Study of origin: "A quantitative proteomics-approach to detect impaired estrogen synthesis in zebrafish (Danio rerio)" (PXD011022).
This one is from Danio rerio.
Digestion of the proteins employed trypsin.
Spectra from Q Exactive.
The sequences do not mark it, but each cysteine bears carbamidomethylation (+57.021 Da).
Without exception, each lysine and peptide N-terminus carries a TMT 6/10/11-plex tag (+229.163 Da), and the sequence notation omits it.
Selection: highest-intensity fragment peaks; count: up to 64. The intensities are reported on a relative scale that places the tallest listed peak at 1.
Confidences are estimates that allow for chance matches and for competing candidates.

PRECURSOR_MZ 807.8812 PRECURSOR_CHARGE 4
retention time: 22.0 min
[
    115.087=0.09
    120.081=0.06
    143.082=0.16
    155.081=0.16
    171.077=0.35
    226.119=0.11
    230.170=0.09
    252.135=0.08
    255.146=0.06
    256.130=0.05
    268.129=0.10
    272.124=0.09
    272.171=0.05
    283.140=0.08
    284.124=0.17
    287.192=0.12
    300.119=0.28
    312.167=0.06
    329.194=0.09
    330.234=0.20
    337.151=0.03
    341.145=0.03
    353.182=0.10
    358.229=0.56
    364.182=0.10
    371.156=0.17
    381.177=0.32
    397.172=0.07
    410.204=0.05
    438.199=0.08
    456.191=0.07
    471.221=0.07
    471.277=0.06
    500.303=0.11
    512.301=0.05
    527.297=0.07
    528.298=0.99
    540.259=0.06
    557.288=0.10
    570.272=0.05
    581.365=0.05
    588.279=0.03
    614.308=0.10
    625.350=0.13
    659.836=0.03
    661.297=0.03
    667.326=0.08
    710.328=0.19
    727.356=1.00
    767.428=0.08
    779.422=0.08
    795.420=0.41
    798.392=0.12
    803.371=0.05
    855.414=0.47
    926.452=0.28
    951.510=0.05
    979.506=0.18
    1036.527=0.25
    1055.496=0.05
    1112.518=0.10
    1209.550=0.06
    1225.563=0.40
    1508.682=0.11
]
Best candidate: GAP(ox)GPP(ox)GPSGPQGFTGPPGEP(ox)GEAGAP(ox)GPMGPR
ID confidence: likely, 75%
Other contenders: something unlisted - unlikely, 25%
Explained peaks: 727.36 -> y7, 528.30 -> b4, 358.23 -> b2, 855.41 -> y9, 795.42 -> b7, 1225.56 -> y13, 171.08 -> int(P(ox)G), 381.18 -> int(P(ox)GPP(ox)), 926.45 -> y10, 300.12 -> int(GEP(ox)), 1036.53 -> b10, 330.23 -> a2, 710.33 -> y7-NH3, 979.51 -> b9, 284.12 -> int(PGE), 371.16 -> int(P(ox)GEA), 143.08 -> int(P(ox)G-CO), 155.08 -> int(GP), 625.35 -> b5, 798.39 -> y8, 287.19 -> b1, 226.12 -> int(PQ), 1508.68 -> y16, 500.30 -> a4, 353.18 -> int(TGPP), 557.29 -> y5, 364.18 -> y7^2+, 614.31 -> y6, 1112.52 -> y12, 268.13 -> int(P(ox)GP), 329.19 -> y3, 230.17 -> cleaved tag, 283.14 -> int(GPQ), 252.14 -> int(GPP), 438.20 -> int(P(ox)GPP(ox)G), 767.43 -> a7, 397.17 -> int(PGEP(ox)), 456.19 -> int(P(ox)GPMG), 120.08 -> F immonium, 471.28 -> b3, 312.17 -> y3-NH3, 255.15 -> y2-NH3, 540.26 -> y5-NH3, 256.13 -> int(TGP), 1055.50 -> y11, 272.17 -> y2, 803.37 -> y17^2+, 951.51 -> a9, 588.28 -> int(PQGFTG)